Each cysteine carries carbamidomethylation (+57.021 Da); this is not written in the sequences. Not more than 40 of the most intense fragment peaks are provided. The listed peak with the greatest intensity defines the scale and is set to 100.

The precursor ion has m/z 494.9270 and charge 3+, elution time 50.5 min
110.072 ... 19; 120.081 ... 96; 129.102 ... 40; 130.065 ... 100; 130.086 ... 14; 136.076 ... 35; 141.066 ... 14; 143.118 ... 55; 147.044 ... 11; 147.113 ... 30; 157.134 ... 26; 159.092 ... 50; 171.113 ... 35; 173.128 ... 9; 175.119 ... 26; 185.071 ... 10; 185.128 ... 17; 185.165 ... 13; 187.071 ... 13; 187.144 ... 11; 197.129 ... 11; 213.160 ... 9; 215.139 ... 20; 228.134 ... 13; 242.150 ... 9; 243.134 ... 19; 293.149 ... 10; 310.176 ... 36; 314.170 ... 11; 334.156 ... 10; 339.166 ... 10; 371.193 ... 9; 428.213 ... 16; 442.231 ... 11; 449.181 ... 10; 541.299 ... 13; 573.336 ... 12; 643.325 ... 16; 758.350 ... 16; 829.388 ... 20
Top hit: VAIEAGIADFWYK
Confidence: almost certain, 99%
Error: +2.5 ppm; Matched intensity: 67%; Backbone bonds with an ion: 7 of 12; Source protein: Transketolase (tktA, B6EMW0); Residues: 610-622
Ions assigned: F immonium (120.081), y1-H2O (129.102), y1-NH3 (130.086), Y immonium (136.076), a2 (143.118), y1 (147.113), internal-AI-CO (157.134), W immonium (159.092), b2 (171.113), internal-AI (185.128), internal-AD (187.071), internal-IE-CO (215.139), internal-AGI (242.150), internal-IE (243.134), y2-NH3 (293.149), y2 (310.176), internal-AIE (314.170), internal-FW (334.156), internal-IEAG (371.193), internal-DFW (449.181), b6 (541.299), y4 (643.325), y5 (758.350), y6 (829.388)

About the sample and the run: The material is from Aliivibrio salmonicida LFI1238. Sample conditions: strain: LFI1238; medium: minimal medium with 1% beta-chitin as sole carbon source; time: mid-exponential phase. Proteolysis: trypsin. Instrument and fragmentation method: Q Exactive, HCD.